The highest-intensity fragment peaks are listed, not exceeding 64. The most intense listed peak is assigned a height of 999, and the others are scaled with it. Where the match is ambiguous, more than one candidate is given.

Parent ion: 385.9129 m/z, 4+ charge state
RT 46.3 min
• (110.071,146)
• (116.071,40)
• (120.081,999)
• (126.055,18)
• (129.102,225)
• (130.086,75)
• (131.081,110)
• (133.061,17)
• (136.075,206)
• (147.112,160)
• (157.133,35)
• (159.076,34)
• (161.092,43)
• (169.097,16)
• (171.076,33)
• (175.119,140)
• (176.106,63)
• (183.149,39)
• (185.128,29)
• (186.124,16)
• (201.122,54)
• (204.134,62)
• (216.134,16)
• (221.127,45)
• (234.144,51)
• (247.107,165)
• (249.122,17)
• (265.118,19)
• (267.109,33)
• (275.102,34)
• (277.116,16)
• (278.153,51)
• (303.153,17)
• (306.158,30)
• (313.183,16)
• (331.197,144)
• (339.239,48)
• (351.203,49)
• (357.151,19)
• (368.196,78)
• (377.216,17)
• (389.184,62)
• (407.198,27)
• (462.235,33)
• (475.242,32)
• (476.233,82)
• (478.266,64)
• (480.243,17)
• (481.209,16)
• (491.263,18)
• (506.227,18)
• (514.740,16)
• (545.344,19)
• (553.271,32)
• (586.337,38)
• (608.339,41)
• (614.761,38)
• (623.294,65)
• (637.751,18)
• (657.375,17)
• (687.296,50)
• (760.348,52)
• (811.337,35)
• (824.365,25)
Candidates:
- FTSDEHHFSM(ox)MR, high, 90%
- FTSDEHHFSMM(ox)R, very low, 5%
The fragments leave the site open.
PTMs: oxidation on M10
Elemental formula: C65H93N19O21S2
Mass error: -0.6 ppm
Explained intensity: 36%
Order taken from the database: F1-T2, S3-E5, F8-M10
Fragment ions for the leading candidate:
120.081	Imm-F
110.071	Imm-H
175.119	y1
623.294	y5-CH4SO
687.296	y5
221.127	a2
306.158	y2
637.751	y10-H2O(2+)
249.122	b2
481.209	y7(2+)

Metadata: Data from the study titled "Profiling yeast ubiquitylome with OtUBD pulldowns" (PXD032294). The analysed material came from Saccharomyces cerevisiae. Conditions of this sample: material: whole cell lysate, affinity pulldown eluate; medium: YPD; time: mid-exponential phase. Digestion enzyme: trypsin. Spectra were acquired on Q Exactive.